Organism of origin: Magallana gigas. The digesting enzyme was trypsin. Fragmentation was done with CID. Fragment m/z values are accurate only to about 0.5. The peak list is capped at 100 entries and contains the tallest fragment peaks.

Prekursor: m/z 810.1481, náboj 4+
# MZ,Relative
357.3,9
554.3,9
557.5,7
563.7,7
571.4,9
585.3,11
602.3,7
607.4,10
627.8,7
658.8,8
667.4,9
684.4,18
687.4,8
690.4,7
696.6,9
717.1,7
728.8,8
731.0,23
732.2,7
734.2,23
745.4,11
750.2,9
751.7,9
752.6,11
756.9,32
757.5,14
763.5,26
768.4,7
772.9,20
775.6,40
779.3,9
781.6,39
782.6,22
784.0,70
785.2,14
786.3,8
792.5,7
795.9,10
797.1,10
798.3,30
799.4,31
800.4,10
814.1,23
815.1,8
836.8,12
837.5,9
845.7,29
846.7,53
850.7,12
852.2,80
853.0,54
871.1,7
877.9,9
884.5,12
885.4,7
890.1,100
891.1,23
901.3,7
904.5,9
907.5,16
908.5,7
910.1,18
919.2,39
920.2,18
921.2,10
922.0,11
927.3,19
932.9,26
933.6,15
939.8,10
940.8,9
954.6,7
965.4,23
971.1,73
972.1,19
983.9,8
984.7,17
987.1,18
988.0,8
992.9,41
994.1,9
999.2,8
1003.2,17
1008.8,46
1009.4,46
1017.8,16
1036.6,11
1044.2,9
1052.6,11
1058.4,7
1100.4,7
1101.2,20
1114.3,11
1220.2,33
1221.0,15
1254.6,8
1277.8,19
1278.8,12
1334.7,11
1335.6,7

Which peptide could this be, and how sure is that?
TLLNEIDPDNEFFQTSSIHLHSPEGATPK
Posterior probability: 0.99
Competing matches: none

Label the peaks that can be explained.
571.4 = b5; 602.3 = y6; 667.4 = b6-NH3; 684.4 = b6; 731.0 = y14^2; 768.4 = y8-H2O; 781.6 = y15^2 or y21^3; 799.4 = b7; 800.4 = b7 13C; 845.7 = y16^2; 852.2 = y23^3; 919.2 = y17^2; 932.9 = b16^2 or y25^3; 971.1 = y26^3; 992.9 = y18^2; 1008.8 = y27^3; 1036.6 = y10; 1114.3 = y20^2; 1220.2 = y22^2; 1254.6 = b11; 1277.8 = y23^2

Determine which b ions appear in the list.
b5, b6, b7 and b11.

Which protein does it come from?
Lon protease homolog, mitochondrial (CGI_10025364, K1REJ2), residues 945 to 973; the same sequence is also encoded elsewhere (other genes: 3).